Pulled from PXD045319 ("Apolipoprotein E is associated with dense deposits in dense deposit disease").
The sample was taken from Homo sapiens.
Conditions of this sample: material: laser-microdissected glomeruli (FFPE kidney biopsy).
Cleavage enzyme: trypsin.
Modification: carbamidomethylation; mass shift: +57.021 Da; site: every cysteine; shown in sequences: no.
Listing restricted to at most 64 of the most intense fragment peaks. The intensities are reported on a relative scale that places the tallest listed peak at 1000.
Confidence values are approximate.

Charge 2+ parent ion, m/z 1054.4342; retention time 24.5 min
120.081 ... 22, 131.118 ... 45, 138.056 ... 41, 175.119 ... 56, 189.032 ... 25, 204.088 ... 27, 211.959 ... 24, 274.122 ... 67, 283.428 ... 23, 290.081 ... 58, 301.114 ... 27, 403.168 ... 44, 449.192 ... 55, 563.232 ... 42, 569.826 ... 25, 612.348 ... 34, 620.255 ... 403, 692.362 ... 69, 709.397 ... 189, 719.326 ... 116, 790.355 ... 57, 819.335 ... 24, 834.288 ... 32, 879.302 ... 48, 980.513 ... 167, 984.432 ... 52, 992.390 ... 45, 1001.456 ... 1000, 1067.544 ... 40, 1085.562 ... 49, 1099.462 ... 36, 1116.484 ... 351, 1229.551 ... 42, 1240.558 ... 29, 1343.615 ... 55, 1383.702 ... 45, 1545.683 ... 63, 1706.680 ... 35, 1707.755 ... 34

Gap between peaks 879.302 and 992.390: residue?
Spacing 113.088 -> leucine or isoleucine (L/I), residue mass 113.084.

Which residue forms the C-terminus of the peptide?
Residue: arginine (R).

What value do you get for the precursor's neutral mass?
The value is 2106.854 Da, the product of (m/z − 1.00728) and 2.

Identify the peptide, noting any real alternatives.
{"LCQ[Deamidated]CSDNIDPNAVGNCNR": 0.98}

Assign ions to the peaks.
y1 = 175.12 | b2 = 274.12 | int(CQ[Deamidated]) = 290.08 | b3 = 403.17 | y3 = 449.19 | y4 = 563.23 | y5 = 620.26 | y6 = 719.33 | y7 = 790.36 | b7 = 879.30 | y9-NH3 = 984.43 | b8 = 992.39 | y9 = 1001.46 | y10-NH3 = 1099.46 | y10 = 1116.48 | y11 = 1229.55 | y12 = 1343.62 | y14 = 1545.68